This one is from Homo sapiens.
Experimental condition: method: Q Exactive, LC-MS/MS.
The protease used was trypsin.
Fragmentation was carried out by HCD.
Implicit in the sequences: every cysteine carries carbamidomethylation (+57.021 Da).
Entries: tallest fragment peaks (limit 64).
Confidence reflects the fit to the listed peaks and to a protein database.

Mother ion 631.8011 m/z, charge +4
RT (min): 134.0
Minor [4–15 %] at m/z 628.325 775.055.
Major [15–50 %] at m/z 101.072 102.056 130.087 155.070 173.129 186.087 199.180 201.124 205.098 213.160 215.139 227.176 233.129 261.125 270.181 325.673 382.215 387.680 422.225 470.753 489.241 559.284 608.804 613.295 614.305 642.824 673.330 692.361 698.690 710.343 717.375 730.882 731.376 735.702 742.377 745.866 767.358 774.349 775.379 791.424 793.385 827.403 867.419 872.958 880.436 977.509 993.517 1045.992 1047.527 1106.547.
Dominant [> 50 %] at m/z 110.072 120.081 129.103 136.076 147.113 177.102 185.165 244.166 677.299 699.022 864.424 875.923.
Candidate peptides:
#1 VLM[+15.9949]EMGPPYAGQQELASFHSTSK: favoured, 75%
#2 VLMEM[+15.9949]GPPYAGQQELASFHSTSK: outside chance, 20%
The site of the modification is ambiguous.
Protein match: Alanine aminotransferase 1 (GPT, P24298)
Protein positions: 292-314
Protein's organism: Homo sapiens
Fragment matches for the first candidate:
mz,ion
147.113,y1
422.225,y4
559.284,y5
793.385,y7
864.424,y8
977.509,y9
1106.547,y10
710.343,y13^2
745.866,y14^2
827.403,y15^2
875.923,y16^2
213.160,b2
489.241,b4
677.299,b6
774.349,b7
129.103,y1-18
130.087,y1-17
775.379,y7-18
608.804,y11-18^2
185.165,a2
186.087,int(GQ)
261.125,int(LM[+15.9949])
101.072,Imm-Q
102.056,Imm-E
110.072,Imm-H
120.081,Imm-F
136.076,Imm-Y